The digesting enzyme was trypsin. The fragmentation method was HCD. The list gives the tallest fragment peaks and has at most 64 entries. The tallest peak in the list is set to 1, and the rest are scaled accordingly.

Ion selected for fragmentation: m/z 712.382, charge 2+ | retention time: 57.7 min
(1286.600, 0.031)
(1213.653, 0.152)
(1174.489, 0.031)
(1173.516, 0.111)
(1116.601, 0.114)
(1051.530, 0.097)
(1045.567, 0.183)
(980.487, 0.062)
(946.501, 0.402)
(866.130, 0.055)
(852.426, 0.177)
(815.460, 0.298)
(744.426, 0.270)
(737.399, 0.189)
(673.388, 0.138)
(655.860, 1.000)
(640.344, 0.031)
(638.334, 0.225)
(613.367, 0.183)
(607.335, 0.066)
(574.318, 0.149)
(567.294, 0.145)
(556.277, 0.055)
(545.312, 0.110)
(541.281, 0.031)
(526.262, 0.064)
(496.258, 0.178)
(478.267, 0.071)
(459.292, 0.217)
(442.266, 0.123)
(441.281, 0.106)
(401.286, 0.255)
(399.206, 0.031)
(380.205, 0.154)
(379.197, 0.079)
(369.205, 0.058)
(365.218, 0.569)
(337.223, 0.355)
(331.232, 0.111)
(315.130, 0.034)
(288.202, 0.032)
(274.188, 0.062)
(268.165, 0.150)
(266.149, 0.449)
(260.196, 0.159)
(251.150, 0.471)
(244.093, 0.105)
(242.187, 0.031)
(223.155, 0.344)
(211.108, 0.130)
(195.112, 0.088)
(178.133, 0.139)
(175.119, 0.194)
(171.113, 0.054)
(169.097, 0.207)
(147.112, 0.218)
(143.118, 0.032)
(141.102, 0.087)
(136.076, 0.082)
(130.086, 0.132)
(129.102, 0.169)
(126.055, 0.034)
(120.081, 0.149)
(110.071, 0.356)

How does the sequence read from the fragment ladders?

The 2+ precursor at m/z 712.382 corresponds to a neutral mass of 1422.749 Da.

y series, read from the C-terminus, beginning at water plus a proton (19.018):
y1 147.112: +128.094 = K
y2 260.196: +113.084 = L/I
y3 331.232: +71.036 = A
y4 459.292: +128.060 = Q
y5 574.318: +115.026 = D
y6 673.388: +99.070 = V
y7 744.426: +71.038 = A
y8 815.460: +71.034 = A
y9 946.501: +131.041 = M
y10 1045.567: +99.066 = V
y11 1116.601: +71.034 = A
y12 1213.653: +97.052 = P
Interval from the last y ion to the full peptide (MH+): 210.10 = an unresolved gap

b series, N-terminal residue first, counted from a proton (1.007):
b 211.108: +210.101 = an unresolved gap
b 379.197: +168.089 = a gap consistent with A + P
b 478.267: +99.070 = V

So far the sequence reads [210.101]PAVMAAVDQALK, with masses in place of the unread parts. L stands for leucine or isoleucine, which have the same mass.

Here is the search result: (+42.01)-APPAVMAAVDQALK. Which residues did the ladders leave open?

210.101: (+42.01)-AP, 210.100 by calculation
Whole peptide: calculated 1422.754 Da, measured 1422.749.

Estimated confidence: very strong, 99%
Fragment ions:
ion	m/z
y(1)+	147.11
y(2)+	260.20
y(3)+	331.23
y(4)+	459.29
y(5)+	574.32
y(6)+	673.39
y(7)+	744.43
y(8)+	815.46
y(9)+	946.50
y(10)+	1045.57
y(11)+	1116.60
y(12)+	1213.65
y(12)++	607.34
y(13)++	655.86
b(2)+	211.11
b(4)+	379.20
b(5)+	478.27
y(1)-H2O+	129.10
y(1)-NH3+	130.09
y(2)-H2O+	242.19
y(4)-H2O+	441.28
y(4)-NH3+	442.27
internal-PPA	266.15
internal-PAV	268.17
internal-DQA	315.13
internal-PPAV	365.22
internal-PAVM	399.21
internal-PPAVM	496.26
internal-PAVMAA	541.28
internal-PPAVMA	567.29